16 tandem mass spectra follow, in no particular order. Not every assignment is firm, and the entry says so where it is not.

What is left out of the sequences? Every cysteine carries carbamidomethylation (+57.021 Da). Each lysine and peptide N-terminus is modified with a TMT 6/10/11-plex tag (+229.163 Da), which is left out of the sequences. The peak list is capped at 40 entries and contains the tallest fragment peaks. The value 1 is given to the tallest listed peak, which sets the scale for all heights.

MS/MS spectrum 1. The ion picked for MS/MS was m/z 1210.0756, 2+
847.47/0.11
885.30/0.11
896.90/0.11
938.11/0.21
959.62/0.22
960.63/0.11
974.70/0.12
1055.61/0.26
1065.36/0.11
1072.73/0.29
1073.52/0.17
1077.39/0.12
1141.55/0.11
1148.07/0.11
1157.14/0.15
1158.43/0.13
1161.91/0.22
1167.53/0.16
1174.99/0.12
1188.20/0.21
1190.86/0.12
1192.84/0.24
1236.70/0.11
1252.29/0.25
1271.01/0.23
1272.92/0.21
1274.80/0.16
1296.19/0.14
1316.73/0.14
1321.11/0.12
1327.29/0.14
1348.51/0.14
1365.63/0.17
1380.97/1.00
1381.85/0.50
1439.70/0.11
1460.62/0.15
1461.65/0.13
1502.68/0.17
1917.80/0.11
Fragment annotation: 885.30 = y(6); 1460.62 = y(11); 959.62 = b(7); 1072.73 = b(8); 1167.53 = y(9)-NH3; 1055.61 = y(8) or b(8)-NH3; 960.63 = b(7) M+1; 1461.65 = y(11) M+1
Peptide candidates:
* CLASGQILYEGLEYCEER (confidence 0.60)
* none of these (confidence 0.40)
Observed mass: 2418.137 Da

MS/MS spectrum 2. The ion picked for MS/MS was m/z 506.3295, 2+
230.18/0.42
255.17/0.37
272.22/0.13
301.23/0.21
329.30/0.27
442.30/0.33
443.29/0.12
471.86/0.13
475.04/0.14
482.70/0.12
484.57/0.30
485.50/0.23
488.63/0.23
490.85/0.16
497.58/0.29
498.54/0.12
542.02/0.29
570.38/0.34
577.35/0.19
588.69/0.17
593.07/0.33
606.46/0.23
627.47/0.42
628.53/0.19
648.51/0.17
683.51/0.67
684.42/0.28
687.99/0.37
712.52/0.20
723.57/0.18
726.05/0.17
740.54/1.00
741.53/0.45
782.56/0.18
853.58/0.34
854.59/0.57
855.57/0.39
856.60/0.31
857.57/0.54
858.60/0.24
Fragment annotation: 272.22 = y(2); 442.30 = y(4); 683.51 = y(6); 329.30 = b(1); 627.47 = b(4); 740.54 = b(5); 723.57 = b(5)-NH3; 301.23 = a(1); 712.52 = a(5); 570.38 = y(5) or b(3); 497.58 = prec-H2O²⁺; 443.29 = y(4) M+1; 628.53 = b(4) M+1; 684.42 = y(6) M+1; 741.53 = b(5) M+1
Peptide candidates:
* VLQGLPR (confidence 0.95)
Elemental formula: C43[13C]4H83N12[15N]O11
Bond coverage: 4 of 6
Observed mass: 1010.644 Da

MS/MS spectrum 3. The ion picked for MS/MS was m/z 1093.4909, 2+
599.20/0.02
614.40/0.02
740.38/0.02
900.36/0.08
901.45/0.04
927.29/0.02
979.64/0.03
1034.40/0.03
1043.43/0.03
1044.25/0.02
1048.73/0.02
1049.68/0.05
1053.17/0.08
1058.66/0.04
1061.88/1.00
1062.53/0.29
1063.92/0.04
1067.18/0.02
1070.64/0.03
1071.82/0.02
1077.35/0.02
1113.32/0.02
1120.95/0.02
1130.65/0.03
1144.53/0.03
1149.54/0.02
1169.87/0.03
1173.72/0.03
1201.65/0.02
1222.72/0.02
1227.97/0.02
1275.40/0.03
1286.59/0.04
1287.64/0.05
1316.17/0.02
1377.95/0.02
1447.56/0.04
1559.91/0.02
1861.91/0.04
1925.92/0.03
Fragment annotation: 900.36 = y(7); 740.38 = b(4); 1043.43 = b(7); 1286.59 = b(10); 599.20 = a(3); 901.45 = y(7) M+1; 1044.25 = b(7) M+1
Peptide candidates:
* M[Oxidation]SYLTAMGADYLSCDSR (confidence 0.90)
Elemental formula: C88[13C]4H145N22[15N]O32S3
Bond coverage: 3 of 16
Observed mass: 2184.967 Da

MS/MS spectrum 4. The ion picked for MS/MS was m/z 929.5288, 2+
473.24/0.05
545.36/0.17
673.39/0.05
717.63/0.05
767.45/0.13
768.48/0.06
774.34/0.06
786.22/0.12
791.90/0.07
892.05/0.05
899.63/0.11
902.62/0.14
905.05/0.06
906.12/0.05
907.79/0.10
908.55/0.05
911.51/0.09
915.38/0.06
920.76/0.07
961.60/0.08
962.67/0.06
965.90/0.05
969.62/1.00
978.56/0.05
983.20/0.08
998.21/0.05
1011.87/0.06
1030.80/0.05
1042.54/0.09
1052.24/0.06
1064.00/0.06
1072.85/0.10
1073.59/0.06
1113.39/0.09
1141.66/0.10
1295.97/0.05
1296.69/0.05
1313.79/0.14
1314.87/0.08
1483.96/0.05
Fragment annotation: 717.63 = y(6); 1313.79 = y(11); 545.36 = b(3); 673.39 = b(4); 899.63 = b(6); 1141.66 = b(8); 1483.96 = b(11); 473.24 = y(4)-NH3; 1296.69 = y(11)-NH3; 920.76 = prec-H2O²⁺; 1314.87 = y(11) M+1
Peptide candidates:
* ISDQLLLEINDVTR (confidence 0.90)
Elemental formula: C78[13C]4H141N20[15N]O27
Bond coverage: 5 of 13
Observed mass: 1857.043 Da

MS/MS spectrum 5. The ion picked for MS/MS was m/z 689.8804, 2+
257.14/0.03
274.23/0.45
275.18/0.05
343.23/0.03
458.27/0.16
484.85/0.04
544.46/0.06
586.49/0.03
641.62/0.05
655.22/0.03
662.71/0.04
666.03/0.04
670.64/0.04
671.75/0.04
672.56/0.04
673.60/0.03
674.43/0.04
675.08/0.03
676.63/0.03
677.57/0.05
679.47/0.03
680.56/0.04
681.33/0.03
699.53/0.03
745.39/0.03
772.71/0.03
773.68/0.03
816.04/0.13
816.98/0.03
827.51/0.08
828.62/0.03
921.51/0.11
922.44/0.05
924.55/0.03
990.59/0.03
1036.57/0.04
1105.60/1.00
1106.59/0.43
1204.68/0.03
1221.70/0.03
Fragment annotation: 274.23 = y(2); 921.51 = y(7); 1036.57 = y(8); 343.23 = b(1); 458.27 = b(2); 586.49 = b(3); 699.53 = b(4); 827.51 = b(5); 990.59 = b(6); 1105.60 = b(7); 1204.68 = b(8); 257.14 = y(2)-NH3; 828.62 = b(5) M+1; 922.44 = y(7) M+1; 1106.59 = b(7) M+1
Peptide candidates:
* LDQLQYDVR (confidence 0.99)
Elemental formula: C58[13C]4H100N15[15N]O19
Bond coverage: 8 of 8
Observed mass: 1377.746 Da

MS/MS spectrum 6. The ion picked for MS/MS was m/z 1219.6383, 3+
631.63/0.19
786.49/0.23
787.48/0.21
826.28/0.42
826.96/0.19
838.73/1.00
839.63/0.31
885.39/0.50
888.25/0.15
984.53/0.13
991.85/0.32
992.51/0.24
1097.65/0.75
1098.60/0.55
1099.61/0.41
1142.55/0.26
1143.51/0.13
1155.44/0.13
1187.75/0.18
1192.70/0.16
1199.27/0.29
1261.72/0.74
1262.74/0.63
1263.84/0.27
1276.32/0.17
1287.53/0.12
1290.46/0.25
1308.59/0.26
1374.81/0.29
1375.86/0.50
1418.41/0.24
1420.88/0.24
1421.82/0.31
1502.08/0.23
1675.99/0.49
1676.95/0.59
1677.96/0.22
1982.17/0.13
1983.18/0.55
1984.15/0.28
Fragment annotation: 1261.72 = y(12); 631.63 = y(12)²⁺; 1374.81 = y(13); 1675.99 = y(16); 838.73 = y(16)²⁺; 888.25 = y(17)²⁺; 984.53 = b(6); 1097.65 = b(7); 1420.88 = b(10); 1982.17 = b(15); 991.85 = b(15)²⁺; 1142.55 = b(18)²⁺; 1098.60 = b(7) M+1; 1262.74 = y(12) M+1
Peptide candidates:
* FCDAFNIPLITFVDVPGFLPGTAQEYGGIIR (confidence 0.60)
* none of these (confidence 0.40)
Observed mass: 3655.893 Da

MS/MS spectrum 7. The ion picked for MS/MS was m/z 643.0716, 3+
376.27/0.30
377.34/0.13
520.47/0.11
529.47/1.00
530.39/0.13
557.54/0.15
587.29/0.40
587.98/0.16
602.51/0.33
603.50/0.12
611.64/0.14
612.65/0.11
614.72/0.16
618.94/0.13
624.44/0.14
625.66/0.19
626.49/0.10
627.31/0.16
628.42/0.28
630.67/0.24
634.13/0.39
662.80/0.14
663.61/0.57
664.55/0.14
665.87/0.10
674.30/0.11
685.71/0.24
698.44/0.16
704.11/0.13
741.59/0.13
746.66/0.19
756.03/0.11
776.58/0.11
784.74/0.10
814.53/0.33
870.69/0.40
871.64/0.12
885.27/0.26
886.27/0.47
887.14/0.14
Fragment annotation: 376.27 = y(1); 602.51 = y(3); 814.53 = y(5); 529.47 = y(7)²⁺; 628.42 = b(4); 741.59 = b(5); 870.69 = b(6); 557.54 = b(8)²⁺; 663.61 = b(10)²⁺; 776.58 = b(12)²⁺; 603.50 = y(3) M+1; 871.64 = b(6) M+1
Peptide candidates:
* ATLLLESRPDLLK (confidence 0.95)
Elemental formula: C82[13C]8H157N19[15N]2O24
Bond coverage: 6 of 12
Observed mass: 1926.193 Da

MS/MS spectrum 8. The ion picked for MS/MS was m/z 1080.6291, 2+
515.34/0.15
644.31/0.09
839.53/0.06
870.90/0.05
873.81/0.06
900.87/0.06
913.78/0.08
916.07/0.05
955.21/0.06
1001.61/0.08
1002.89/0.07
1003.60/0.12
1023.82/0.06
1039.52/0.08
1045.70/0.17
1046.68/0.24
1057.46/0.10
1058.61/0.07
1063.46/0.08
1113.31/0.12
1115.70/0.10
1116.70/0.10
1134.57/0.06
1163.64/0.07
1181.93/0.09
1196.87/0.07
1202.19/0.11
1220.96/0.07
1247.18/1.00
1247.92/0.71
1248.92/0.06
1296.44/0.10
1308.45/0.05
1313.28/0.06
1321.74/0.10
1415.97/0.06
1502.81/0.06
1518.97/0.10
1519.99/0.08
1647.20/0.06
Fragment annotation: 1045.70 = y(7); 1321.74 = y(9); 515.34 = b(3); 839.53 = b(6); 1115.70 = b(8)
Peptide candidates:
* LGDQPVYLPTQMLVK (confidence 0.90)
Elemental formula: C94[13C]8H168N20[15N]2O26S
Bond coverage: 3 of 14
Observed mass: 2159.244 Da

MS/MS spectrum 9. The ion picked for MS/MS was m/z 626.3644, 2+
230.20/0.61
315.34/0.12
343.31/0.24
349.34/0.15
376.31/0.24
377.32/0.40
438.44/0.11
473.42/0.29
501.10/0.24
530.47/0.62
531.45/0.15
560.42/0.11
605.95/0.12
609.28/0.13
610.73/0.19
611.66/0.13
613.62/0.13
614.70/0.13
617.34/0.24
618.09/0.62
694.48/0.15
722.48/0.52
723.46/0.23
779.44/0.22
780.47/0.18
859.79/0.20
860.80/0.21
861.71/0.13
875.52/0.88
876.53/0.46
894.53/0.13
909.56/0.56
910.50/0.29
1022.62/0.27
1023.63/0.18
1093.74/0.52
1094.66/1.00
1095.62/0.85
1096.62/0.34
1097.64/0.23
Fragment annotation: 376.31 = y(1); 473.42 = y(2); 560.42 = y(3); 909.56 = y(6); 343.31 = b(1); 779.44 = b(5); 315.34 = a(1); 617.34 = prec-H2O²⁺; 910.50 = y(6) M+1
Peptide candidates:
* IMSMSPK (confidence 0.90)
Elemental formula: C49[13C]8H100N10[15N]2O14S2
Bond coverage: 4 of 6
Observed mass: 1250.714 Da

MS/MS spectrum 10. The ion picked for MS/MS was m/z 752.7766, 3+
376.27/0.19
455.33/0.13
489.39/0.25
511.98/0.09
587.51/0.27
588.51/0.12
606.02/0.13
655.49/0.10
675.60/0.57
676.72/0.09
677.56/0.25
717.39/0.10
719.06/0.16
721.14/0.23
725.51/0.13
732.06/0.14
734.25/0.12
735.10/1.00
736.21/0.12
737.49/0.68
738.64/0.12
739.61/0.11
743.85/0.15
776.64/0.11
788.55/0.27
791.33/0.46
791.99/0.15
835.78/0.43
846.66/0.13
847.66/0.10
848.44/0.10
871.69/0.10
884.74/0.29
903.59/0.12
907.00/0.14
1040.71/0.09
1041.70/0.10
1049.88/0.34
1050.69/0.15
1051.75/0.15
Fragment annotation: 376.27 = y(1); 489.39 = y(2); 675.60 = y(3); 788.55 = y(4); 903.59 = y(5); 835.78 = y(12)²⁺; 587.51 = b(1); 455.33 = b(4)²⁺; 511.98 = b(5)²⁺; 677.56 = b(8)²⁺; 735.10 = b(9)²⁺; 791.33 = b(10)²⁺; 884.74 = b(11)²⁺; 588.51 = b(1) M+1; 676.72 = y(3) M+1
Peptide candidates:
* KPPQLSEDDIWLK (confidence 0.99)
Elemental formula: C96[13C]12H173N20[15N]3O28
Bond coverage: 8 of 12
Observed mass: 2255.308 Da

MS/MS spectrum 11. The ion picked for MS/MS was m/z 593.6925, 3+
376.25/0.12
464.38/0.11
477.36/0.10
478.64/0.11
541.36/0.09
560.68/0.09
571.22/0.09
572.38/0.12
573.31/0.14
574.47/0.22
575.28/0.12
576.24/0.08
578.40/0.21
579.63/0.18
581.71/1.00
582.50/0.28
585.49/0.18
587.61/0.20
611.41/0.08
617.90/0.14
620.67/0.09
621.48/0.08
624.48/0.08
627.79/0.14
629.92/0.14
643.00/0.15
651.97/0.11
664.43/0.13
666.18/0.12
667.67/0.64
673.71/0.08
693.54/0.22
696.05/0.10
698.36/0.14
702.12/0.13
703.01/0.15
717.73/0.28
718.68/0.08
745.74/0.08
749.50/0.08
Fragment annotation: 376.25 = y(1); 477.36 = y(2); 578.40 = y(3); 651.97 = b(11)²⁺
Peptide candidates:
* IISSNIVSGTTTK (confidence 0.90)
Elemental formula: C72[13C]8H141N17[15N]2O25
Bond coverage: 3 of 12
Observed mass: 1778.056 Da

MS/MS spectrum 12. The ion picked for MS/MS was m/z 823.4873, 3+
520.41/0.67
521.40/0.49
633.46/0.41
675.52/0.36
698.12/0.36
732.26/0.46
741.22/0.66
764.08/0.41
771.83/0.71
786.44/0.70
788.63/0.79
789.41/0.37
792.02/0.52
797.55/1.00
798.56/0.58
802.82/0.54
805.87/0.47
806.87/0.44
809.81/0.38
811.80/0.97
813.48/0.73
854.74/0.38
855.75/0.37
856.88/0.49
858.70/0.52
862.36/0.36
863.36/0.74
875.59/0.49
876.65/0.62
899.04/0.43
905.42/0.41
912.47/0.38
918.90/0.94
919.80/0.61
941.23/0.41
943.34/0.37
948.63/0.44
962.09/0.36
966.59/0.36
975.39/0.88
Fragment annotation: 520.41 = y(3); 633.46 = y(4); 875.59 = y(6); 741.22 = b(10)²⁺; 854.74 = b(12)²⁺; 918.90 = b(13)²⁺; 975.39 = b(14)²⁺; 797.55 = b(3) or b(11)²⁺
Peptide candidates:
* LKPFFGGSTSINQISGK (confidence 0.90)
Elemental formula: C105[13C]12H189N24[15N]3O30
Bond coverage: 5 of 16
Observed mass: 2467.440 Da

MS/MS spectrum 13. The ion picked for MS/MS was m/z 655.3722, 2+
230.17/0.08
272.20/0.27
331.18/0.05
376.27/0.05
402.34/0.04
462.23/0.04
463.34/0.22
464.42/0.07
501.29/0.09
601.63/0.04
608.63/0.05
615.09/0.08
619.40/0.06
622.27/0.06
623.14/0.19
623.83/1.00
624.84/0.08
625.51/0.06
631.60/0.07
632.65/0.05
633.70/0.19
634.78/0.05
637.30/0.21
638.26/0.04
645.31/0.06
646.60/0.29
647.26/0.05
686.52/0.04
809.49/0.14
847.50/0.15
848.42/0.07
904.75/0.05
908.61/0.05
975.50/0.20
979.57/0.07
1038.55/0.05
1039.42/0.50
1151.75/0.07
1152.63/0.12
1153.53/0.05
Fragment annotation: 376.27 = y(1); 463.34 = y(2); 809.49 = y(6); 908.61 = y(7); 979.57 = y(8); 331.18 = b(1); 402.34 = b(2); 501.29 = b(3); 645.31 = b(5); 847.50 = b(7); 646.60 = prec-H2O²⁺; 464.42 = y(2) M+1; 848.42 = b(7) M+1
Peptide candidates:
* TAVGSSDSK (confidence 0.99)
Elemental formula: C49[13C]8H98N12[15N]2O20
Bond coverage: 6 of 8
Observed mass: 1308.730 Da

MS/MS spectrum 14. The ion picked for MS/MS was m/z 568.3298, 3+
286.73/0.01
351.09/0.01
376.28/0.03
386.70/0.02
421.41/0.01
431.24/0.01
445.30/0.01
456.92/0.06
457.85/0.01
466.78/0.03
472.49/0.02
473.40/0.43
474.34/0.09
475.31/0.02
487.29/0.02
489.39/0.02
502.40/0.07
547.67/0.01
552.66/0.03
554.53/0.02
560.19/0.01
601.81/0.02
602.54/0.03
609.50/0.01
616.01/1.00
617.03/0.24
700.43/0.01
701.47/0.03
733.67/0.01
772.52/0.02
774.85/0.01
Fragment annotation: 376.28 = y(1); 473.40 = y(2); 602.54 = b(4); 701.47 = b(5); 772.52 = b(6); 616.01 = b(10)²⁺; 474.34 = y(2) M+1
Peptide candidates:
* MVAAVACAQVPK (confidence 0.99)
Elemental formula: C69[13C]8H133N17[15N]2O19S2
Bond coverage: 5 of 11
Observed mass: 1701.968 Da

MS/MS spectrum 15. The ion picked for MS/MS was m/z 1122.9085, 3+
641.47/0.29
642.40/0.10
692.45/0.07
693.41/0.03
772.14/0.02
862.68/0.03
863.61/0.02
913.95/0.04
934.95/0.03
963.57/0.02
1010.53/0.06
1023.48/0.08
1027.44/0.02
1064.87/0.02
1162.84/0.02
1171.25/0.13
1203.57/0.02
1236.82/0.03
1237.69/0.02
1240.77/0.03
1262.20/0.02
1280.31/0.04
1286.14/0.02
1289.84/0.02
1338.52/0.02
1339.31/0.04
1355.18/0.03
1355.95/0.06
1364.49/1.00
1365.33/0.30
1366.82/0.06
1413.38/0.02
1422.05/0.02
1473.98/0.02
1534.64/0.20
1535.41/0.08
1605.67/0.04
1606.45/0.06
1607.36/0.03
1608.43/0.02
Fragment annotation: 692.45 = y(5); 862.68 = y(7); 963.57 = y(8); 1473.98 = y(12); 641.47 = b(4); 1064.87 = b(18)²⁺; 1338.52 = b(23)²⁺; 1366.82 = b(24)²⁺; 1010.53 = b(8)-NH3; 642.40 = b(4) M+1; 693.41 = y(5) M+1; 863.61 = y(7) M+1
Peptide candidates:
* APQDPASMPCTRPPSAPHYLTAVGMGAK (confidence 0.90)
Elemental formula: C141[13C]8H238N38[15N]2O42S3
Bond coverage: 7 of 27
Observed mass: 3365.704 Da

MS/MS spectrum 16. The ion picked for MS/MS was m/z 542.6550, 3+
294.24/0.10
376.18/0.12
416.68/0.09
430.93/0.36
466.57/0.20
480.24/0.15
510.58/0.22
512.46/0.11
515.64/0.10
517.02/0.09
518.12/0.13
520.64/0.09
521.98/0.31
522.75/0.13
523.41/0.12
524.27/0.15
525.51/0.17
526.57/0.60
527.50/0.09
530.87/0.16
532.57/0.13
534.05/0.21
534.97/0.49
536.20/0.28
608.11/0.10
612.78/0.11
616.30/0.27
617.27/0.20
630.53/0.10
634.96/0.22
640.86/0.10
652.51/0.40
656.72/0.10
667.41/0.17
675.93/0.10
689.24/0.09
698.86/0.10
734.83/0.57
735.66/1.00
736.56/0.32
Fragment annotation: 376.18 = y(1); 667.41 = y(3); 294.24 = b(1)²⁺; 430.93 = b(3)²⁺; 480.24 = b(4)²⁺
Peptide candidates:
* KLCVMCK (confidence 0.90)
Elemental formula: C62[13C]12H131N14[15N]3O16S3
Bond coverage: 4 of 6
Observed mass: 1624.943 Da

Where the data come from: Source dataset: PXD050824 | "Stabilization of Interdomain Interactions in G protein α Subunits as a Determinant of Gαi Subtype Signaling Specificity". Source species: Homo sapiens. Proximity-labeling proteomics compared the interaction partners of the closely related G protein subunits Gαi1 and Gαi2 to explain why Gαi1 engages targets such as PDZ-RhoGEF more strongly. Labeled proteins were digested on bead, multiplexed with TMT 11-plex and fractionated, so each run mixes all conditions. Peptides were produced with trypsin as the protease. The spectra come from Orbitrap Fusion, and fragmentation was by CID. Fragment tolerance: 0.5 m/z.